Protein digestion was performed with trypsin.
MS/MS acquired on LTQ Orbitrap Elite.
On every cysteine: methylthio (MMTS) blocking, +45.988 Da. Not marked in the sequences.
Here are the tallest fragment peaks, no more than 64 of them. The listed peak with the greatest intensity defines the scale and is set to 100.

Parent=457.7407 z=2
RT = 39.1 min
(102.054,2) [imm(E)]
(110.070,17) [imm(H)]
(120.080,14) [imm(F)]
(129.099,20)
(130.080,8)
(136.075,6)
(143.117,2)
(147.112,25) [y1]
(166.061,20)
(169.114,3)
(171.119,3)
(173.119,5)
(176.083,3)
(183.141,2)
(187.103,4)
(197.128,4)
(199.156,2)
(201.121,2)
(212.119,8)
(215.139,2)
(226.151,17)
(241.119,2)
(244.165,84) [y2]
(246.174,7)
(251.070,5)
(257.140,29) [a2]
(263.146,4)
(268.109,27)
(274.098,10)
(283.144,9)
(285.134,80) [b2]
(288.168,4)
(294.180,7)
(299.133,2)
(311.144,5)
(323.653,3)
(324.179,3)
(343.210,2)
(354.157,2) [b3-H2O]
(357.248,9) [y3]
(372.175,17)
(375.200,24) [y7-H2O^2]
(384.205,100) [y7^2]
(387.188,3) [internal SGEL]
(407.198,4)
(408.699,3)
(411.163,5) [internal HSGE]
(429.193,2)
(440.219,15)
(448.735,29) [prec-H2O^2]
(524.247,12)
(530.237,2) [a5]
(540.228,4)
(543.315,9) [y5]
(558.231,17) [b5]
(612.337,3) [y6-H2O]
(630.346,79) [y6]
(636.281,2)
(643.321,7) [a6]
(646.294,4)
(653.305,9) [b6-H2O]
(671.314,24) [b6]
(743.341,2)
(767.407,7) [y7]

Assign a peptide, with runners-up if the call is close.
FHSGELPK
Chance of being right: 0.99

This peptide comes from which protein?
TipAS domain-containing protein (HPBE_LOCUS325, A0A3P7U868), residues 34 to 41.